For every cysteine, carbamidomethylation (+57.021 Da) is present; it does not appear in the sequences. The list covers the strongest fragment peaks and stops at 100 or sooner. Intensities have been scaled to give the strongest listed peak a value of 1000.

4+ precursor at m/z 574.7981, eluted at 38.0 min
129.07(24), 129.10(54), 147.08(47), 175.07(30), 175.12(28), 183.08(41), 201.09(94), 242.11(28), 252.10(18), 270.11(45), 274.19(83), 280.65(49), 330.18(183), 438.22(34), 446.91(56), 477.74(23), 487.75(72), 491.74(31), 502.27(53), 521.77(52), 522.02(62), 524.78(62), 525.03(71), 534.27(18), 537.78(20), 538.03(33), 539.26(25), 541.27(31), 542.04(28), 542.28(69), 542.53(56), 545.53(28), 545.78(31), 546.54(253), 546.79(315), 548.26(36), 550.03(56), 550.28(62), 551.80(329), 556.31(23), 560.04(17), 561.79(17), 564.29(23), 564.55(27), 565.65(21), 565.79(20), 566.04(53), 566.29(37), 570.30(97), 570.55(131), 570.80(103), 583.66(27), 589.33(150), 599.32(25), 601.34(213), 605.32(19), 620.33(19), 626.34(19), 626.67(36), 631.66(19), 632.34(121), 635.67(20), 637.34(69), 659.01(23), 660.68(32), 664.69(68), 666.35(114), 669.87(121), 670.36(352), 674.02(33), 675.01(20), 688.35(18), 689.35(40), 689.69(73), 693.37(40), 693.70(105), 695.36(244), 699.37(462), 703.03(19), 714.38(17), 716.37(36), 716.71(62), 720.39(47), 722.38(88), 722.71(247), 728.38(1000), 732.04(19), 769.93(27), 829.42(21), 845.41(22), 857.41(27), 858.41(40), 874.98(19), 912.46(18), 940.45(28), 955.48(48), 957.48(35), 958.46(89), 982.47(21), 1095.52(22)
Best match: [Acetyl]-ASSNEARVTHVKVSENRDRV
Assignment confidence: 0.99
Also possible: n/a
Elemental formula: C93H158N34O34 | Precursor error: -2.0 ppm | Share of listed intensity explained: 65% | Cleavages seen: 15 of 19 | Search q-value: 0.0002 | Source protein: Uncharacterized protein LOC113496134 (LOC113496134, A0A7E5VRY9) | Location: 2-21 | Observed mass: 2295.163 Da
Fragment matches: 274.19 is y2; 330.18 is y5^2+; 438.22 is y7^2+; 487.75 is y8^2+; 551.80 is y9^2+; 601.34 is y10^2+; 669.87 is y11^2+; 446.91 is y11^3+; 720.39 is y12^2+; 769.93 is y13^2+; 565.65 is y14^3+; 589.33 is y15^3+; 632.34 is y16^3+; 670.36 is y17^3+; 699.37 is y18^3+; 524.78 is y18^4+; 728.38 is y19^3+; 546.54 is y19^4+; 201.09 is b2; 857.41 is b8; 958.46 is b9; 1095.52 is b10; 548.26 is b10^2+; 675.01 is b18^3+; 858.41 is y7-17; 957.48 is y8-17; 874.98 is y15-17^2+; 183.08 is b2-18; 270.11 is b3-18; 940.45 is b9-18; 539.26 is b10-18^2+; 829.42 is a8; 570.30 is p-18^4+; 570.55 is p-17^4+; 147.08 is SS-28 internal; 175.07 is SS internal; 542.28 is NRDR internal; 525.03 is y18^4+ isotope; 546.79 is y19^4+ isotope; 570.80 is p-17^4+ isotope

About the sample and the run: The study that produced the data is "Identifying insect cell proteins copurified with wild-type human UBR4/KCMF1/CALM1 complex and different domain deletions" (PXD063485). The sample was prepared from Trichoplusia ni. Proteins were digested with Asp-N. Fragment spectra were generated by HCD and measured on Orbitrap Exploris 480.